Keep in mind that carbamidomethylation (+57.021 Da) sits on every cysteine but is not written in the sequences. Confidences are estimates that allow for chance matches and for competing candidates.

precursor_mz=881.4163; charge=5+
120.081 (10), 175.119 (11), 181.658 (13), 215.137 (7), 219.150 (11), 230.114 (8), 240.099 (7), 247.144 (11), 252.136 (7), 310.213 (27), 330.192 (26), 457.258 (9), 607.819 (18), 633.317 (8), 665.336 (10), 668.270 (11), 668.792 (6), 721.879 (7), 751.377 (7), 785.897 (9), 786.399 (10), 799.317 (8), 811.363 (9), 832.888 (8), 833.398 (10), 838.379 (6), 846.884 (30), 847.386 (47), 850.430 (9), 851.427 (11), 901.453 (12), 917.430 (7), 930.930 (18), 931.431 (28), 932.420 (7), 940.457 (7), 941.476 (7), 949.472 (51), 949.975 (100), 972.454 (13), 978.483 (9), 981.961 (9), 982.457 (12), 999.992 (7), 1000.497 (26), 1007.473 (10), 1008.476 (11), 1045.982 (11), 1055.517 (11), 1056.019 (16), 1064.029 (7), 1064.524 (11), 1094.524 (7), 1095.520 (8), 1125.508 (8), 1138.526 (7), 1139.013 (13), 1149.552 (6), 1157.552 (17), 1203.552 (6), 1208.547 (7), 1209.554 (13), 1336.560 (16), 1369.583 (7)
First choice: SAQEHDKGDRPPSSEAPATQGEQTPTEQ[Deamidated]IDSQSQQVRPER (very low)
Annotated peaks: 175.119 is y1 +R; 607.819 is y10++; 665.336 is y11++ +D; 721.879 is y12++ +I; 786.399 is y13++ +Q[Deamidated]; 901.453 is y15++ +TE; 949.975 is y16++ +P; 1000.497 is y17++ +T; 1064.524 is y18++ +Q; 1157.552 is y20++ +GE; 668.270 is b6; 811.363 is b15++; 846.884 is b16++ +A; 930.930 is b18++ +PA; 1138.526 is b22++; 941.476 is y16-NH3++; 1055.517 is y18-H2O++; 1056.019 is y18-NH3++; 1203.552 is b11-H2O; 838.379 is b16-NH3++; 972.454 is b19-H2O++; 457.258 is int. KGDR; 847.386 is b16++ iso1; 931.431 is b18++ iso1

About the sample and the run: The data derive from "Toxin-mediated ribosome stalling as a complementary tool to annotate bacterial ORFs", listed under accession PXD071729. The sample was taken from Mycobacterium tuberculosis H37Rv. Protein cleavage by trypsin. MS used: Orbitrap Eclipse.